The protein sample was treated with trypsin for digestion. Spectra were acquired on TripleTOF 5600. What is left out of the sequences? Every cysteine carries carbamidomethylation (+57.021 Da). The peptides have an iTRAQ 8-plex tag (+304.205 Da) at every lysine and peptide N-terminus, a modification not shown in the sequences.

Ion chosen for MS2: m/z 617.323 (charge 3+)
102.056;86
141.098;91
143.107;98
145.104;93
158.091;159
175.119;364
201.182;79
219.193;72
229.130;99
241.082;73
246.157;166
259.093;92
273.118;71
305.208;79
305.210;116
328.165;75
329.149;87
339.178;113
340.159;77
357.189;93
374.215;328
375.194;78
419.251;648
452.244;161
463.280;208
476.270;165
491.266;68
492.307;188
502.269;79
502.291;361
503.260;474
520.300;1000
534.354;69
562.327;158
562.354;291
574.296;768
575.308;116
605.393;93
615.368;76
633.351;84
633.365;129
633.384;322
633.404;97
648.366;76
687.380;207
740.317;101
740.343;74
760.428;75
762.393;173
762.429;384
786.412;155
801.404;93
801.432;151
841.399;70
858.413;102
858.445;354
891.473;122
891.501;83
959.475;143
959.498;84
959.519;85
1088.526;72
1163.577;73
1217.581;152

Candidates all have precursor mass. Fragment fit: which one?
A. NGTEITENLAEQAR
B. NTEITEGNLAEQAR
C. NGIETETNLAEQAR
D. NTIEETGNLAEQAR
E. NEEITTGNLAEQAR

Answer: D, NTIEETGNLAEQAR.

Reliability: almost certain
Assigned peaks: 102.056 immonium E | 158.091 y1-NH3 | 175.119 y1 | 229.130 y2-NH3 | 241.082 int(EE-H2O) | 246.157 y2 | 259.093 int(EE) | 273.118 int(TGN) | 357.189 y3-NH3 | 374.215 y3 | 419.251 b1 | 492.307 a2 | 502.291 b2-H2O | 503.260 y4 | 520.300 b2 | 574.296 y5 | 605.393 a3 | 615.368 b3-H2O | 633.384 b3 | 687.380 y6 | 762.429 b4 | 801.432 y7 | 858.445 y8 | 891.473 b5 | 959.498 y9 | 1088.526 y10 | 1163.577 b8 | 1217.581 y11